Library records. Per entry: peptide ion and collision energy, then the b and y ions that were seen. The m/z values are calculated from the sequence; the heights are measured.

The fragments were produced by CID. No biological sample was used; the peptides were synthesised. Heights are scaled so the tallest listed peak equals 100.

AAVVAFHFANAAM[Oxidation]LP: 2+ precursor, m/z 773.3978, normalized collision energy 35
229.15 1 y2
242.15 1 b3
341.22 1 b4
376.19 1 y3
412.26 1 b5
422.23 1 b8^2
447.23 3 y4
457.75 1 b9^2
494.24 1 y9^2
518.26 2 y5
550.29 1 b11^2
559.32 1 b6
585.81 6 b12^2
603.29 1 y11^2
632.31 3 y6
659.32 100 b13^2
696.38 1 b7
702.36 4 y13^2
703.34 2 y7
715.87 89 b14^2
737.88 1 y14^2
843.45 1 b8
850.41 1 y8
914.49 5 b9
987.47 1 y9
1028.53 5 b10
1099.57 11 b11
1134.54 1 y10
1170.61 7 b12
1205.58 1 y11
1304.65 1 y12
1317.64 9 b13
1430.72 2 b14

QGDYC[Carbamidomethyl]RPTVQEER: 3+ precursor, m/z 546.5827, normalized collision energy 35
175.12 10 y1
186.09 1 b2
217.11 1 y3^2
281.14 5 y4^2
301.11 2 b3
304.16 55 y2
330.67 9 y5^2
429.72 24 y7^2
433.20 28 y3
439.18 9 b7^2
464.18 14 b4
489.71 7 b8^2
507.77 77 y8^2
539.24 2 b9^2
561.26 42 y4
587.79 100 y9^2
603.27 2 b10^2
624.21 1 b5
667.79 13 b11^2
669.32 35 y10^2
726.83 27 y11^2
732.31 8 b12^2
755.34 15 y12^2
761.38 7 y6
780.31 1 b6
858.43 14 y7
877.36 4 b7
978.41 1 b8
1014.53 1 y8
1077.48 1 b9

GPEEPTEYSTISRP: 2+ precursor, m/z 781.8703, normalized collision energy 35
272.17 2 y2
284.12 4 b3
359.20 8 y3
412.22 1 y7^2
413.17 13 b4
472.29 5 y4
510.22 1 b5
527.26 1 y9^2
573.34 6 y5
575.79 5 y10^2
611.27 2 b6
640.31 2 y11^2
660.37 16 y6
704.83 3 y12^2
724.34 59 b13^2
740.31 9 b7
753.36 3 y13^2
823.43 21 y7
903.37 7 b8
952.47 6 y8
990.41 4 b9
1053.52 5 y9
1091.45 2 b10
1150.57 100 y10
1204.54 7 b11
1279.62 11 y11
1291.57 3 b12
1408.66 2 y12
1447.67 1 b13

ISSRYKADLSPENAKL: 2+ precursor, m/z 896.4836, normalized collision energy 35
260.20 1 y2
288.16 1 b3
331.23 2 y3
436.25 1 y8^2
444.26 5 b4
445.28 6 y4
461.24 1 b8^2
529.28 1 y10^2
561.30 1 b10^2
574.32 2 y5
593.33 1 y11^2
607.32 4 b5
609.83 2 b11^2
671.37 35 y6
674.35 3 b12^2
731.37 12 b13^2
735.41 18 b6
752.91 7 y13^2
758.40 30 y7
766.89 28 b14^2
796.43 5 y14^2
806.45 11 b7
830.94 100 b15^2
839.94 34 y15^2
871.49 42 y8
921.48 82 b8
986.52 8 y9
1034.56 33 b9
1057.55 9 y10
1121.59 42 b10
1185.65 3 y11
1218.65 2 b11
1347.69 18 b12
1348.71 11 y12
1461.73 6 b13
1504.81 2 y13
1532.77 10 b14
1591.84 1 y14
1660.87 1 b15
1678.88 1 y15